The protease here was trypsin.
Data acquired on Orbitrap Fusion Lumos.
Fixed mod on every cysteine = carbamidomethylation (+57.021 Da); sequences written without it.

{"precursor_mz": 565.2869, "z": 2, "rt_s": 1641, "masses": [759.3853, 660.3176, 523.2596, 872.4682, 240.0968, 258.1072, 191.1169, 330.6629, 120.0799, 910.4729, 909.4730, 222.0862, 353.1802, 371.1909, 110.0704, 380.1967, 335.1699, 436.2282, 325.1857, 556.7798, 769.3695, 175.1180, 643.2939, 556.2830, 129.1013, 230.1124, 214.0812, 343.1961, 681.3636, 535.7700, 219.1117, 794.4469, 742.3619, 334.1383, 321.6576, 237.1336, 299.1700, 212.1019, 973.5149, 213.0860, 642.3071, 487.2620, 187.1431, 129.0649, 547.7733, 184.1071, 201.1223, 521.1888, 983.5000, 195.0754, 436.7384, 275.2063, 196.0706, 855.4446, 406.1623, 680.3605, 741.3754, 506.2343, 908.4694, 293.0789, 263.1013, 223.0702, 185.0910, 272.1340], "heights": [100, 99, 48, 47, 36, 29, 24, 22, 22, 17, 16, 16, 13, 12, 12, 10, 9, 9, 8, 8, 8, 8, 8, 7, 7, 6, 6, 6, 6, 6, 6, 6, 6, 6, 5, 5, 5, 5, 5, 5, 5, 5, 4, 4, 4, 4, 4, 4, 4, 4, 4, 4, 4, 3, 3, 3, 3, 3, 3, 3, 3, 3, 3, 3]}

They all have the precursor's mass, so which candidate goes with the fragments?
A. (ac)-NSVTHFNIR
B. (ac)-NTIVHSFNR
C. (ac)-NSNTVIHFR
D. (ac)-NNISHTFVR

Answer: B
Matched b and y ions by option: 3 for A, 13 for B, 3 for C and 3 for D.

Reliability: probable, 90%
Peaks accounted for:
m/z 110.0704: imm(H)
m/z 120.0799: imm(F)
m/z 129.0649: a1+
m/z 175.1180: y1+
m/z 230.1124: a2+
m/z 237.1336: VH internal
m/z 240.0968: b2-H2O+
m/z 258.1072: b2+
m/z 272.1340: y2-NH3+
m/z 321.6576: y5-H2O++
m/z 330.6629: y5++
m/z 343.1961: a3+
m/z 353.1802: b3-H2O+
m/z 371.1909: b3+
m/z 380.1967: y6++
m/z 436.2282: y3+
m/z 436.7384: y7++
m/z 487.2620: y8++
m/z 506.2343: y4-NH3+
m/z 523.2596: y4+
m/z 556.2830: precursor-H2O++
m/z 556.7798: precursor-NH3++
m/z 642.3071: y5-H2O+
m/z 643.2939: y5-NH3+
m/z 660.3176: y5+
m/z 741.3754: y6-H2O+
m/z 742.3619: y6-NH3+
m/z 759.3853: y6+
m/z 855.4446: y7-NH3+
m/z 872.4682: y7+
m/z 973.5149: y8+